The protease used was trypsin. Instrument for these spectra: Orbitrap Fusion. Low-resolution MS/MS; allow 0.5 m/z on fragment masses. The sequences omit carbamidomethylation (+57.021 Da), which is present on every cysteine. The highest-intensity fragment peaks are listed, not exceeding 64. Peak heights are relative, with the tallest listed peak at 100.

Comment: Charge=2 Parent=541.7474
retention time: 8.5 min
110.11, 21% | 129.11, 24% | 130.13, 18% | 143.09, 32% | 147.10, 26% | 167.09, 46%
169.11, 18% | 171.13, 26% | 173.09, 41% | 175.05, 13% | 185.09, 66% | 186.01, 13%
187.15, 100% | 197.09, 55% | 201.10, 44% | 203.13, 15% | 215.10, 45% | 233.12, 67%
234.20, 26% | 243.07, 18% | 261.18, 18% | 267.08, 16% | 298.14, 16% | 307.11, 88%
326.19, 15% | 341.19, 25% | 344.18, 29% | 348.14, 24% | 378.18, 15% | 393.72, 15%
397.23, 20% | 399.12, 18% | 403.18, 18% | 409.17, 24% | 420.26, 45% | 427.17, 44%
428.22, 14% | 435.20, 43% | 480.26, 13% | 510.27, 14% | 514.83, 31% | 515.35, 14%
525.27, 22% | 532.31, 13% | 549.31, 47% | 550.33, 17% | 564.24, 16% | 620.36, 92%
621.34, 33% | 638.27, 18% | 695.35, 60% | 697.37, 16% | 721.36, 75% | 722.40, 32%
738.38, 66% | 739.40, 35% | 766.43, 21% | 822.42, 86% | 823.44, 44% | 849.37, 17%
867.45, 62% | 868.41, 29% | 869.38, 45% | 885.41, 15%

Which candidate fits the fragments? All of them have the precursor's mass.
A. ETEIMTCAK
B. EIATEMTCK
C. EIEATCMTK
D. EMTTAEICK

D: EMTTAEICK. Match counts for b and y ions: 3 for A, 4 for B, 3 for C and 8 for D.

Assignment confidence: 99%
Peak identities: 620.36 y_5, 307.11 y_2, 822.42 y_7, 721.36 y_6, 233.12 a_2, 549.31 y_4, 420.26 y_3, 823.44 y_7 iso1, 621.34 y_5 iso1, 722.40 y_6 iso1, 344.18 b_3-18, 147.10 y_1, 129.11 y_1-18, 243.07 b_2-18, 261.18 b_2, 403.18 y_3-17, 550.33 y_4 iso1, 532.31 y_4-17